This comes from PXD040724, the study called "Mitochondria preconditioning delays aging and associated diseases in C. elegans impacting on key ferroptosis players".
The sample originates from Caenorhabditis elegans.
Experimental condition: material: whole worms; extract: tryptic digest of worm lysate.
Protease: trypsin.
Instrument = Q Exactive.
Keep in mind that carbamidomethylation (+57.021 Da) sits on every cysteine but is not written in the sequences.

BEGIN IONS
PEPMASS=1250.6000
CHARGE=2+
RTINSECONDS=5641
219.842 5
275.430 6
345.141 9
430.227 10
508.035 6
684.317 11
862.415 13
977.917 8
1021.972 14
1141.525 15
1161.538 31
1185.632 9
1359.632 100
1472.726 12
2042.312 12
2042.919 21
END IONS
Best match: SAEGLPEGESALPTPSDSDISQANK, fairly confident, 90%
Mods: none; Explained intensity: 80%; Backbone bonds with an ion: 7 of 24; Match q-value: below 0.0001; Protein: SGTA homodimerisation domain-containing protein (sgt-1, Q21746); Position in protein: 83-107; Taxon: Caenorhabditis elegans; Observed mass: 2499.185 Da
Annotated peaks: 862.415 [y8] | 1161.538 [y11] | 1359.632 [y13] | 1472.726 [y14] | 2042.919 [y20] | 1021.972 [y20²⁺] | 345.141 [b4] | 684.317 [b7] | 1141.525 [b12]